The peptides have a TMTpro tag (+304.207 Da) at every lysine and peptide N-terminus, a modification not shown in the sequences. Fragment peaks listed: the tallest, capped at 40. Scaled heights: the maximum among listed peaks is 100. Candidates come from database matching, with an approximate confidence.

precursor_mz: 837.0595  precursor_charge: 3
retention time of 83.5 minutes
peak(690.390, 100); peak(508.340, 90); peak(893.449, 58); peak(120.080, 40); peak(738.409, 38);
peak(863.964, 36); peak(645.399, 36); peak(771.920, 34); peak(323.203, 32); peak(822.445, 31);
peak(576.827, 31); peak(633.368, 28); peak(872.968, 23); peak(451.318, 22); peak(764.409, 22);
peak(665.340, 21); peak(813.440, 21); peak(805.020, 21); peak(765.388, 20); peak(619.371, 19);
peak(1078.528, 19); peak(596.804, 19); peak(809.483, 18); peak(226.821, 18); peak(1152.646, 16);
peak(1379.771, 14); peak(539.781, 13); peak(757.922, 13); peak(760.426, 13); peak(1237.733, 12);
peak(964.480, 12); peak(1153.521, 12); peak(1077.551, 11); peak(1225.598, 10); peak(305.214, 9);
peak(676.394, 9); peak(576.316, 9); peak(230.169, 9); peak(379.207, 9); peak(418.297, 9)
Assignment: SGDTVEMEMFNAQGESIFGR
Conf.: 90%
Mods: only the fixed ones
Chemical formula: C100[13C]7H166N26[15N]2O37S2
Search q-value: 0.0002
Protein match: Fumarylacetoacetate hydrolase family protein (Bd0294, Q6MR07)
Location: 299-318
Peaks accounted for:
120.08 → F immonium
305.21 → cleaved tag
379.21 → y3
665.34 → b4
764.41 → b5
765.39 → y7
893.45 → b6
964.48 → y9
1078.53 → y10
1153.52 → b8
1225.60 → y11
Further peaks fit a co-eluting peptide: FRPYVGAGINYTTFFDNGFNDHGK, 4+, precursor 837.18. Ions: y1 451.32, y2 508.34, y3 645.40, y4 760.43, b8 1152.65, b10 1379.77

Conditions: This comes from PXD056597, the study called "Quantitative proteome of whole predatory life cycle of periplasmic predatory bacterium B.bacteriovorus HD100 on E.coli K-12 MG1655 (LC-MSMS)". Sample: Bdellovibrio bacteriovorus HD100. Digestion: trypsin. The mass spectrometer was Orbitrap Fusion Lumos.